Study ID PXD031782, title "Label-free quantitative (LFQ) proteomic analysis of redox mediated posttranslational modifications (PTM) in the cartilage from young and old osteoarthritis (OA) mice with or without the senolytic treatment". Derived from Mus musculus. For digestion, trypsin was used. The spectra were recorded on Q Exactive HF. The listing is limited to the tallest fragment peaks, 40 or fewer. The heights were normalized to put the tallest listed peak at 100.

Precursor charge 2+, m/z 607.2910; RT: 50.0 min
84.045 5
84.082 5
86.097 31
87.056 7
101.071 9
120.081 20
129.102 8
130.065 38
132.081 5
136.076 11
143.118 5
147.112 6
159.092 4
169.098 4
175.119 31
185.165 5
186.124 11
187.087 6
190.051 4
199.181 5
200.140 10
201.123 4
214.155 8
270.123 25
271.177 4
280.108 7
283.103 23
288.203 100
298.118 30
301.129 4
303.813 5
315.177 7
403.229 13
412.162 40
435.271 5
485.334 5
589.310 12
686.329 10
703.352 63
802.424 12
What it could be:
* [-17.0265]-QWNVNWDIR (near certain)
Elemental formula: C56H76N16O15; Precursor mass error: -0.1 ppm; Matched intensity: 67%; Protein: Fermitin family homolog 3 (Fermt3, Q8K1B8); Observed mass: 1212.567 Da; Order not shown by the fragments: Q1-W2
What each peak is: [(288.203, "y(2)"), (703.352, "y(5)"), (412.162, "b(3)"), (175.119, "y(1)"), (86.097, "immonium L/I"), (298.118, "b(2)"), (270.123, "a(2)"), (403.229, "y(3)"), (802.424, "y(6)"), (589.310, "y(4)"), (686.329, "y(5)-17"), (101.071, "immonium Q"), (280.108, "b(2)-18"), (87.056, "immonium N"), (84.045, "a(1)"), (271.177, "y(2)-17"), (159.092, "immonium W"), (301.129, "int(WN)")]